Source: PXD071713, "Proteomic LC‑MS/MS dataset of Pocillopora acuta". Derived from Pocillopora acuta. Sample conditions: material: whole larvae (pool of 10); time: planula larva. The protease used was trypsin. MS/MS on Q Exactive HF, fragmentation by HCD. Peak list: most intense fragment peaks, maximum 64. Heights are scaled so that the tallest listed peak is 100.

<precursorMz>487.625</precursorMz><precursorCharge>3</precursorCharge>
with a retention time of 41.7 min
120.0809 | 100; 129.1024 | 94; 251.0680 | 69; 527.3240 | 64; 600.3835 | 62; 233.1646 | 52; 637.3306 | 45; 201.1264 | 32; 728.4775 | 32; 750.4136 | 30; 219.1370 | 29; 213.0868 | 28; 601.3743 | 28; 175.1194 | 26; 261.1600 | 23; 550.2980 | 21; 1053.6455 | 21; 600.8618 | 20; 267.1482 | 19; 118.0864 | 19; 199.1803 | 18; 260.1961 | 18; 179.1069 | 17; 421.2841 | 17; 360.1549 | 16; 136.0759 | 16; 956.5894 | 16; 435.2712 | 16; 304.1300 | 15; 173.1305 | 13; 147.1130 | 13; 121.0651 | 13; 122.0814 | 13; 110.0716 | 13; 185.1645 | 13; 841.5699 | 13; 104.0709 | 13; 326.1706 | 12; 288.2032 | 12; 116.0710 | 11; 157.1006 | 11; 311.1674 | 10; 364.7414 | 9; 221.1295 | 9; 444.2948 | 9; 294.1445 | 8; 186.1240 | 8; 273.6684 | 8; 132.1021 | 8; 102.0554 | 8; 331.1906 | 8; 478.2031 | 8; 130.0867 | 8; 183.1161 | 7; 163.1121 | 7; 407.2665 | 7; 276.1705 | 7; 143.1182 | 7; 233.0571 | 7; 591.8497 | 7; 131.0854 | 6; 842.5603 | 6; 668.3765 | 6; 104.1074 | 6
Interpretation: IFFPDIKGVGVLR, probability 0.99
Formula: C71H113N17O16; Matched intensity: 40%; Bonds covered: 9 of 12; Order taken from the database: I1-F2, G8-V9, G10-V11
Peak assignments: 120.0809 (imm(F)); 527.3240 (y10 2+); 600.3835 (y6); 233.1646 (a2); 728.4775 (y7); 175.1194 (y1); 261.1600 (b2); 1053.6455 (y10); 600.8618 (y11 2+); 421.2841 (y8 2+); 360.1549 (int FPD); 956.5894 (y9); 841.5699 (y8); 326.1706 (int PDI); 288.2032 (y2); 364.7414 (y7 2+); 444.2948 (y4); 591.8497 (y11-H2O 2+)